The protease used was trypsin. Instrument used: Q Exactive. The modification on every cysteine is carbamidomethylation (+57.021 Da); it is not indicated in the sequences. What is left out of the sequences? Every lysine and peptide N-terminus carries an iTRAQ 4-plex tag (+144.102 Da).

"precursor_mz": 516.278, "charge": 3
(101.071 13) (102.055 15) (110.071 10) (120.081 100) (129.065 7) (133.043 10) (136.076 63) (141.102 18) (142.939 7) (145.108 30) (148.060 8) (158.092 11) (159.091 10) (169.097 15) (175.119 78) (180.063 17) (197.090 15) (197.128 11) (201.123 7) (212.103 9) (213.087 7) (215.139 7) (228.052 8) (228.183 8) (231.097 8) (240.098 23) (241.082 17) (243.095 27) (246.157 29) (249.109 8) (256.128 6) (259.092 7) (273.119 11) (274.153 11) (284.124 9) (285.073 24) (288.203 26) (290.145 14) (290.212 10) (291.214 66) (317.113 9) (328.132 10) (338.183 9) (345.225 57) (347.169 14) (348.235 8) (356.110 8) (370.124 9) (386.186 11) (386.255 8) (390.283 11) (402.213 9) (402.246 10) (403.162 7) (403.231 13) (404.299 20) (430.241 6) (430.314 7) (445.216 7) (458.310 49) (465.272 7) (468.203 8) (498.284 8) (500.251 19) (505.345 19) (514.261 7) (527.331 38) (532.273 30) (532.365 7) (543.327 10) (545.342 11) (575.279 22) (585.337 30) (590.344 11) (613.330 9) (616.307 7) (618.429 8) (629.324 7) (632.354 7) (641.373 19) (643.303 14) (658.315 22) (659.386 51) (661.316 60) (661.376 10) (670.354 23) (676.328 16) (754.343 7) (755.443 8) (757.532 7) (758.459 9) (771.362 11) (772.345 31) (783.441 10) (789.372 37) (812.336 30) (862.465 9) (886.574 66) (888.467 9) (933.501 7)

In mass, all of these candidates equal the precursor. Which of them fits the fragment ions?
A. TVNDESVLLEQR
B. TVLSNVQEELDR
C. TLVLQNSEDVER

It is B, TVLSNVQEELDR. For the b and y ions, the match counts are 3 for A, 12 for B and 4 for C.

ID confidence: firm
Marked peaks: y1 = 175.12; y5 = 661.32; b2 = 345.23; b5 = 659.39; b3 = 458.31; b4-H2O = 527.33; y6 = 789.37; y6-NH3 = 772.35; intact tag = 145.11; y4 = 532.27; b1 = 246.16; b5-H2O = 641.37; imm. E = 102.06; y5-H2O = 643.30; y2 = 290.15; imm. Q = 101.07; y3 = 403.23; y6-H2O++ = 386.19; b4 = 545.34; y6-H2O = 771.36; y2-NH3 = 273.12; y1-NH3 = 158.09; b6 = 758.46; a3 = 430.31; y4-H2O = 514.26